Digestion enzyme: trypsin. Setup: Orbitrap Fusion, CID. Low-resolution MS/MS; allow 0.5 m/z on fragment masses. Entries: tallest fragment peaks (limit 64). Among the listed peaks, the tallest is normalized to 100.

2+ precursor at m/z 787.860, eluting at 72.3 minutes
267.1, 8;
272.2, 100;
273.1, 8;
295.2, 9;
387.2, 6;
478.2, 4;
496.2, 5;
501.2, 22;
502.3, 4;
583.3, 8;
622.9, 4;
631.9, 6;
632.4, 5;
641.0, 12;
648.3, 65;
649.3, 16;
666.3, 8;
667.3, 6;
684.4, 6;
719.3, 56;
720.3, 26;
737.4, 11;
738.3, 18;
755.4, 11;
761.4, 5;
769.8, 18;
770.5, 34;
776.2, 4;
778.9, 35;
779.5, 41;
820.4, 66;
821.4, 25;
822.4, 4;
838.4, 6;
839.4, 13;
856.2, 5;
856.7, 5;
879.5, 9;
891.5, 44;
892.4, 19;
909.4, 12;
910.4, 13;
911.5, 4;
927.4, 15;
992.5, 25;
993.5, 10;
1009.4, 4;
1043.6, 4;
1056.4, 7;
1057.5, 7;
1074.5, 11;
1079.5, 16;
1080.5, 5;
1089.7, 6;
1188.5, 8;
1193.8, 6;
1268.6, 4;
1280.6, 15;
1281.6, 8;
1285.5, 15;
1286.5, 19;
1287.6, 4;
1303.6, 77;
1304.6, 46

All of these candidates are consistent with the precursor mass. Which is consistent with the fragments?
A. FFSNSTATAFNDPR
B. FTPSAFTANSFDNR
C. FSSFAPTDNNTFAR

Candidate A: FFSNSTATAFNDPR. Number of matched b and y ions: 22 for A, 1 for B and 1 for C.

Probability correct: 0.99
Peak labels: 272.2 -> y2; 387.2 -> y3; 501.2 -> y4; 648.3 -> y5; 719.3 -> y6; 820.4 -> y7; 891.5 -> y8; 992.5 -> y9; 1079.5 -> y10; 1280.6 -> y12; 641.0 -> y12++; 295.2 -> b2; 496.2 -> b4; 583.3 -> b5; 684.4 -> b6; 755.4 -> b7; 927.4 -> b9; 1074.5 -> b10; 1188.5 -> b11; 1303.6 -> b12; 478.2 -> b4-H2O; 666.3 -> b6-H2O; 737.4 -> b7-H2O; 738.3 -> b7-NH3; 838.4 -> b8-H2O; 839.4 -> b8-NH3; 909.4 -> b9-H2O; 910.4 -> b9-NH3; 1056.4 -> b10-H2O; 1285.5 -> b12-H2O; 1286.5 -> b12-NH3; 267.1 -> a2; 778.9 -> precursor-H2O++; 502.3 -> y4 13C; 649.3 -> y5 13C; 720.3 -> y6 13C; 821.4 -> y7 13C; 892.4 -> y8 13C; 911.5 -> b9-NH3 13C; 993.5 -> y9 13C; 1080.5 -> y10 13C; 1281.6 -> y12 13C; 1287.6 -> b12-NH3 13C; 1304.6 -> b12 13C